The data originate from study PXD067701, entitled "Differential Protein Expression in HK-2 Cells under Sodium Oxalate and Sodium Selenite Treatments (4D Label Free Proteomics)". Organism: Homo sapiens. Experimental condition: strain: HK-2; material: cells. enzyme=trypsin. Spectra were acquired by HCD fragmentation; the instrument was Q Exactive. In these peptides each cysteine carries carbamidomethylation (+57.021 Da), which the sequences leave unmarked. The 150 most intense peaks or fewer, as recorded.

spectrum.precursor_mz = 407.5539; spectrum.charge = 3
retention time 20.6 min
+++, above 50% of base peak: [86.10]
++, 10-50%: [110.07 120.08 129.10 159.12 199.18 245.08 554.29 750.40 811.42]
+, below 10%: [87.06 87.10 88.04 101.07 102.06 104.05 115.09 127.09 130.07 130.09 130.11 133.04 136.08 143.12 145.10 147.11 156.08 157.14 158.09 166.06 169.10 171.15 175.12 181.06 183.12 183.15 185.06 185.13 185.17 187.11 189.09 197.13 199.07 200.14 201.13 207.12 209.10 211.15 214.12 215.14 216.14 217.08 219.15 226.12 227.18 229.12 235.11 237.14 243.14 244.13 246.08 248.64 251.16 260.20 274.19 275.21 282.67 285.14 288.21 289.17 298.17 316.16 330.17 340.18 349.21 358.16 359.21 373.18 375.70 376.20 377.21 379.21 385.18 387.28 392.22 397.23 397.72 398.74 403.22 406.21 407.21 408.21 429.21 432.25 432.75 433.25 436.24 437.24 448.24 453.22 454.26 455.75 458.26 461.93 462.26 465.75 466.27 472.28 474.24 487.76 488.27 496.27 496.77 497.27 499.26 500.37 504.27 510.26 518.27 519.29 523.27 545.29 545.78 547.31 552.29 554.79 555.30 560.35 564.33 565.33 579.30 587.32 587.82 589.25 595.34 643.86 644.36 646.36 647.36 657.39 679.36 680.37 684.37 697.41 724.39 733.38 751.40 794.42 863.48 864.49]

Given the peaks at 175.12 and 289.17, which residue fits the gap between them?
The peaks are 114.05 apart, matching asparagine (N) with residue mass 114.04.

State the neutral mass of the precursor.
Take the m/z, subtract 1.00728, multiply what remains by 3, and you get 1219.640 Da.

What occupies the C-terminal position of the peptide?
Arginine, R.

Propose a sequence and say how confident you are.
- IDELADKFNR [high, 99%]

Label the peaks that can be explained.
86.10 → immonium L/I
87.06 → immonium N
87.10 → immonium L/I M+1
88.04 → immonium D
102.06 → immonium E
120.08 → immonium F
157.14 → int LA-CO
158.09 → y1-NH3
175.12 → y1
185.13 → int LA
201.13 → a2
215.14 → int EL-CO
216.14 → int EL-CO M+1
217.08 → int DE-CO
229.12 → b2
243.14 → int EL
244.13 → int DK
245.08 → int DE
246.08 → int DE M+1
282.67 → y4^2
289.17 → y2
330.17 → a3
340.18 → y5^2
358.16 → b3
375.70 → y6^2
432.25 → y7^2
432.75 → y7^2 M+1
433.25 → y7^2 M+2
436.24 → y3
437.24 → y3 M+1
487.76 → y8-H2O^2
488.27 → y8-H2O^2 M+1
547.31 → y4-NH3
554.29 → y9^2
554.79 → y9^2 M+1
564.33 → y4
679.36 → y5
680.37 → y5 M+1
733.38 → y6-NH3
750.40 → y6
751.40 → y6 M+1
863.48 → y7
864.49 → y7 M+1

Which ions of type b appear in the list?
b2 and b3.

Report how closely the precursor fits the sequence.
m/z calculated: 407.5472. Resulting error: +16.5 ppm.